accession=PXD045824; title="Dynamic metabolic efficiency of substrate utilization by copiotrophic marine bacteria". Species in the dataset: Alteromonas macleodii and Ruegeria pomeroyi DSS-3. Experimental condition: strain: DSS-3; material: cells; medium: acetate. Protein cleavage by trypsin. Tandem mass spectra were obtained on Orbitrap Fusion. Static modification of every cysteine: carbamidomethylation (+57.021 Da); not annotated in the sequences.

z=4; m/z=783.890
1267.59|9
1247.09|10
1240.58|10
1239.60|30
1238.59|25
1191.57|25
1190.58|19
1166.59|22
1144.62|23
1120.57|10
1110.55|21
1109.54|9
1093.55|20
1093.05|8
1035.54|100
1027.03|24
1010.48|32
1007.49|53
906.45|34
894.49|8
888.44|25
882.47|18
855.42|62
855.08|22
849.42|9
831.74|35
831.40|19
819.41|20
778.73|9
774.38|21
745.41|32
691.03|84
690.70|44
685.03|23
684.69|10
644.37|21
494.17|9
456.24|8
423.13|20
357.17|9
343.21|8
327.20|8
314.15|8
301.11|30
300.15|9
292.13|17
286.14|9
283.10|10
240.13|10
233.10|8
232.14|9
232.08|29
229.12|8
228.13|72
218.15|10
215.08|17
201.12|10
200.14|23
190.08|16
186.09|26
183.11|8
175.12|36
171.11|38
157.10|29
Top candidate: GLDGQVACFDPGENVHRDGILHTTTVPAR
Assignment confidence: 90%
Modified residues: only the fixed ones; Molecular formula: C133H210N42O44S; Calculated mass: 3131.5207 Da; Intensity explained: 46%; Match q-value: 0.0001; From protein: N5-carboxyaminoimidazole ribonucleotide synthase (purK, Q5LV10); Protein positions: 198-226; Organism: Ruegeria pomeroyi; Observed mass: 3131.531 Da
Matched peaks: 171.11 = b2; 175.12 = y1; 286.14 = b3; 301.11 = internal DGQ; 343.21 = y3; 423.13 = internal CFD; 494.17 = internal ACFD; 644.37 = y6; 690.70 = y19+++; 691.03 = y19+++ iso1; 745.41 = y7; 831.40 = y22+++; 831.74 = y22+++ iso1; 855.08 = y23+++; 855.42 = y23+++ iso1; 882.47 = y8; 1027.03 = y19-NH3++; 1035.54 = y19++; 1093.05 = y20++; 1093.55 = y20++ iso1; 1166.59 = y21++